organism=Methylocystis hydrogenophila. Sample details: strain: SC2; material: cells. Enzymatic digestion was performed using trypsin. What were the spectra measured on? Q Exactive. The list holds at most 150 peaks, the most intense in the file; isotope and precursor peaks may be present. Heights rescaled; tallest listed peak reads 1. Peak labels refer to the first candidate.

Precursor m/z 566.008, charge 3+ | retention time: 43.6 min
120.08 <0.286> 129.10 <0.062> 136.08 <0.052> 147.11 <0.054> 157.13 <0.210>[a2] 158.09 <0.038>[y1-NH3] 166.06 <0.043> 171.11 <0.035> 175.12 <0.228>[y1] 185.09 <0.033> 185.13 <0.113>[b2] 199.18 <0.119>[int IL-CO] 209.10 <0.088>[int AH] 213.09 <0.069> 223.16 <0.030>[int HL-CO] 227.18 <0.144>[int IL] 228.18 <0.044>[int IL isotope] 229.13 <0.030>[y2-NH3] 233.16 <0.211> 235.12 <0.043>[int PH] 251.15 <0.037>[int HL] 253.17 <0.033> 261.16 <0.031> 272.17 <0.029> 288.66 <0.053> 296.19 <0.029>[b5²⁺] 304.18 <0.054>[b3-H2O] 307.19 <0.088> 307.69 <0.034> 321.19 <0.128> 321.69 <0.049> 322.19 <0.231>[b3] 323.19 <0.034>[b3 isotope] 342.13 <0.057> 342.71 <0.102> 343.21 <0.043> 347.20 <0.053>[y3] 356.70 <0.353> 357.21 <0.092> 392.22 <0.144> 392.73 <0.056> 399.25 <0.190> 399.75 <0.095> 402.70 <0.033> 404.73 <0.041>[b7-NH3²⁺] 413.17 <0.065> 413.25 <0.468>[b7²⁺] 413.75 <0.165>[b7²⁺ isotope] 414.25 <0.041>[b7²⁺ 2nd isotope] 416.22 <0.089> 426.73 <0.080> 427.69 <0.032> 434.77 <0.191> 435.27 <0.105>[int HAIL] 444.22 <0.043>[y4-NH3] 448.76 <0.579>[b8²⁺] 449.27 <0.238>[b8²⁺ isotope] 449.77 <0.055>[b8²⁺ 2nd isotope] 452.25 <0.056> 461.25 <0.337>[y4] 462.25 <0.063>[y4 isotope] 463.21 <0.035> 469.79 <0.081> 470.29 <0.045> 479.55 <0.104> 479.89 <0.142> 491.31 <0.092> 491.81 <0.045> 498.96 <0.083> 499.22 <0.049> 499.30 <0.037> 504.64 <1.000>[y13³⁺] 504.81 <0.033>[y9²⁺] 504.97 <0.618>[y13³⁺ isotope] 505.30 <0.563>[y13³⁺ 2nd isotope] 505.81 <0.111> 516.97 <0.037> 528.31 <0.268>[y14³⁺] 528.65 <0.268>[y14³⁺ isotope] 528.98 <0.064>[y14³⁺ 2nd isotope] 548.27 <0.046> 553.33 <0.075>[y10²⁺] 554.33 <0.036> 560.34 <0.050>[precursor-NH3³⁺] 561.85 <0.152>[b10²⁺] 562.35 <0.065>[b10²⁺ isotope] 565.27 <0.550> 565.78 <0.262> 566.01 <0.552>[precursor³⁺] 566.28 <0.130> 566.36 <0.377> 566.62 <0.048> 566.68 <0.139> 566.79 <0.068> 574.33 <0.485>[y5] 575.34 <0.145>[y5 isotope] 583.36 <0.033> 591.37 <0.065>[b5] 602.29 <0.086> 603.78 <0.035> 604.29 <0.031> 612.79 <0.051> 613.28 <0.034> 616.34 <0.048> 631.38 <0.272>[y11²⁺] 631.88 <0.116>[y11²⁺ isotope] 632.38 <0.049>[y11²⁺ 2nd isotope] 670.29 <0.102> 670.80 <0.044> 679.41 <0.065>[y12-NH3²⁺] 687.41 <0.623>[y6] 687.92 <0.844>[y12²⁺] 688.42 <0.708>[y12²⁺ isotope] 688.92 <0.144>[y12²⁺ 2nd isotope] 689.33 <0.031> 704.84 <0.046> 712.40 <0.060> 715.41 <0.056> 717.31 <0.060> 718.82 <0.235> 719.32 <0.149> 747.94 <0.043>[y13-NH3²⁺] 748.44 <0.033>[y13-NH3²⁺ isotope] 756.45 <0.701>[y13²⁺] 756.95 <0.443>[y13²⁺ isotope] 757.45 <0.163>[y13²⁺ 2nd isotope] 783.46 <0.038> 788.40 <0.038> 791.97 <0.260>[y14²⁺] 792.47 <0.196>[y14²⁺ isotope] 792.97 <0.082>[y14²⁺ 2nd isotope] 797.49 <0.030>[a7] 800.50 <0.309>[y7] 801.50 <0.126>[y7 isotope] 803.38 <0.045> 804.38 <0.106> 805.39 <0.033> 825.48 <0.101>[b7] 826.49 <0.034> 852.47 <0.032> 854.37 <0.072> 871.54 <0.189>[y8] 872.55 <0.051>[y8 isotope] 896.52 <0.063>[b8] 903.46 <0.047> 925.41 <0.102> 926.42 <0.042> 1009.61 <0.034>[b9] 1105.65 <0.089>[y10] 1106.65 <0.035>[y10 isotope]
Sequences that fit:
* LAHLRPHAILINTAR	secure, 99%
Modified residues: none
Molecular formula: C76H130N26O18
Share of listed intensity explained: 66%
Bonds covered: 13 of 14
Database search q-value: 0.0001
From protein: D-glycerate dehydrogenase (EHO51_13890, A0A3G8M9F1)
Position in protein: 229-243
Order taken from the database: T13-A14